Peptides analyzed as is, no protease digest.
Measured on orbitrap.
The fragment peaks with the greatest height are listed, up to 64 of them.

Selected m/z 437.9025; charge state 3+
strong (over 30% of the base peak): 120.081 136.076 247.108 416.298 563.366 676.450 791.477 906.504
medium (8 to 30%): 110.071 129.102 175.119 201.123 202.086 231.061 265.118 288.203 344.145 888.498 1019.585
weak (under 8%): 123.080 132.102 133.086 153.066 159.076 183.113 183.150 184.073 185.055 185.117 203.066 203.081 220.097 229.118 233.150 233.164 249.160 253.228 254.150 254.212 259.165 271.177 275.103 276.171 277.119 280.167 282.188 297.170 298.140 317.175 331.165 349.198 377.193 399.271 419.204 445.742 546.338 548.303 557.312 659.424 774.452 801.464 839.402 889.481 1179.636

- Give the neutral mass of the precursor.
  1310.686 Da [(m/z − 1.00728) × 3].

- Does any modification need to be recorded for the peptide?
  No, none to report.

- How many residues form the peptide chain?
  10 amino acid residues.

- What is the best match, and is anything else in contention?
  EYIDDLFKLR [0.99]

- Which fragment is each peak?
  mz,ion
120.081,immonium F
136.076,immonium Y
175.119,y1
201.123,internal ID-CO
203.066,internal DD-CO
229.118,internal ID
231.061,internal DD
265.118,a2
271.177,y2-NH3
275.103,b2-H2O
276.171,internal FK
282.188,y4 2+
288.203,y2
344.145,internal IDD
399.271,y3-NH3
416.298,y3
546.338,y4-NH3
563.366,y4
659.424,y5-NH3
676.450,y5
774.452,y6-NH3
791.477,y6
888.498,y7-H2O
889.481,y7-NH3
906.504,y7
1019.585,y8

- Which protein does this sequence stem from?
  Rap guanine nucleotide exchange factor 2 (RAPGEF2, Q9Y4G8), residues 740 to 749.

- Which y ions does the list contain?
  y1, y2, y3, y4, y5, y6, y7 and y8.

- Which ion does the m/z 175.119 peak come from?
  You are looking at y1 at m/z 175.119, which corresponds to the last residue (R), charge 1+.

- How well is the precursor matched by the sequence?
  Since the calculated m/z is 437.9030, the error works out to -1.1 ppm.